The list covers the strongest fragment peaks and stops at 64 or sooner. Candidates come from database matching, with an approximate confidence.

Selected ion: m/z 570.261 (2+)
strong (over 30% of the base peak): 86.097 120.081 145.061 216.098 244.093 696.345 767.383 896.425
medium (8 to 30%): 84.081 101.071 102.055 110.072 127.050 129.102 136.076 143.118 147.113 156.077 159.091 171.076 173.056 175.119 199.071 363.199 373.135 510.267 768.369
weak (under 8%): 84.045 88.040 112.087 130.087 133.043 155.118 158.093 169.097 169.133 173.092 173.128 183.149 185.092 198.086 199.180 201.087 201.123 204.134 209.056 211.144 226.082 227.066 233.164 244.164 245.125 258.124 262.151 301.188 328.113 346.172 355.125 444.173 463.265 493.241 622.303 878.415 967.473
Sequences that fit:
#1 (cam)-DAEAWFTSR | 85%
Mods: carbamidomethylation on the N-terminus
Theoretical neutral mass: 1138.5043 Da
Bond coverage: 8 of 8
Residues the ladder does not order: none
Identified fragments:
  216.10 a2
  244.09 b2
  145.06 a1
  767.38 y6
  896.43 y7
  696.35 y5
  120.08 Imm-F
  510.27 y4
  175.12 y1
  373.14 b3
  159.09 Imm-W
  363.20 y3
  102.06 Imm-E
  173.06 b1
  84.05 Imm-E-18
  878.42 y7-18
  262.15 y2
  346.17 y3-17
  158.09 y1-17
  258.12 internal-AW
  201.09 internal-AE
  245.13 y2-17
  493.24 y4-17
  173.09 internal-AE-28
  444.17 b4
  355.13 b3-18
  88.04 Imm-D
  112.09 Imm-R-17
  226.08 b2-18

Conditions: The sample originates from Homo sapiens. Conditions of this sample: strain: RT-112; material: cultured cells; genotype: HDAC5 overexpression (lentiviral); health: urothelial carcinoma; medium: DMEM GlutaMAX with 10% fetal calf serum. Enzymatic digestion was performed using trypsin. Fragmentation was carried out by HCD, with Q Exactive as the instrument.